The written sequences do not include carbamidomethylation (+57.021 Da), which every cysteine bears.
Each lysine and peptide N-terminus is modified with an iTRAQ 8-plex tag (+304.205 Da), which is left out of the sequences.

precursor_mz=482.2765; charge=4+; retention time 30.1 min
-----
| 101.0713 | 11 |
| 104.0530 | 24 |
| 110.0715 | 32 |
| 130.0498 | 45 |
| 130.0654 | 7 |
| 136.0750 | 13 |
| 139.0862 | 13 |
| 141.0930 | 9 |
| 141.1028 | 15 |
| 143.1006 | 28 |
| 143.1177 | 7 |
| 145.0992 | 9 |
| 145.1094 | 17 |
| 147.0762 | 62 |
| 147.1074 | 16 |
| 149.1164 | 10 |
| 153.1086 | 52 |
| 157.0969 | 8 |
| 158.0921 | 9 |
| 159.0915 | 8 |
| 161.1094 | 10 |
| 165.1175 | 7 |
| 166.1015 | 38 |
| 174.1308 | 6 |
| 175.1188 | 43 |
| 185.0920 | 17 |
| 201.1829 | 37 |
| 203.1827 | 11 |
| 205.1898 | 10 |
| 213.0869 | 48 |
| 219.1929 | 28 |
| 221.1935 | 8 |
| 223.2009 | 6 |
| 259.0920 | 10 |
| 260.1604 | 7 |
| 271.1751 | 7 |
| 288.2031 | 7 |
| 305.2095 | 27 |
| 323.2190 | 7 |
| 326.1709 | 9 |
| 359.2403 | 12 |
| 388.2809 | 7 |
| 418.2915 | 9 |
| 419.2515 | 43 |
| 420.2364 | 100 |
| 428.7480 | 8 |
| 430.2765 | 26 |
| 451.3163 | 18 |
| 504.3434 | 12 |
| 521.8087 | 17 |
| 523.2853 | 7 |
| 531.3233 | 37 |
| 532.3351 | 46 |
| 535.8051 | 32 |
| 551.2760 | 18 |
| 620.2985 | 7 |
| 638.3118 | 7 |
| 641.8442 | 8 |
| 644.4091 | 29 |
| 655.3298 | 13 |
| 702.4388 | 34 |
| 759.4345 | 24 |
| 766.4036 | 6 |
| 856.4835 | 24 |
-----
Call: DMSKPDLTAALR
Assignment confidence: confident
PTMs: only the fixed ones
Mass error: -5.0 ppm
Explained intensity: 36%
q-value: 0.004
Cleavage: one end was not made by the enzyme
Stretches of unproven order: none
Identified fragments:
m/z 104.05: imm. M
m/z 158.09: y1-NH3
m/z 175.12: y1
m/z 271.18: y2-NH3
m/z 288.20: y2
m/z 305.21: tag ion
m/z 326.17: internal PDL
m/z 359.24: y3
m/z 420.24: b1
m/z 428.75: y8++
m/z 430.28: y4
m/z 523.29: a2
m/z 531.32: y5
m/z 535.81: b4++
m/z 551.28: b2
m/z 620.30: b3-H2O
m/z 638.31: b3
m/z 641.84: b6++
m/z 644.41: y6
m/z 759.43: y7
m/z 856.48: y8

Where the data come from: Enzyme: trypsin. Source instrument: Q Exactive.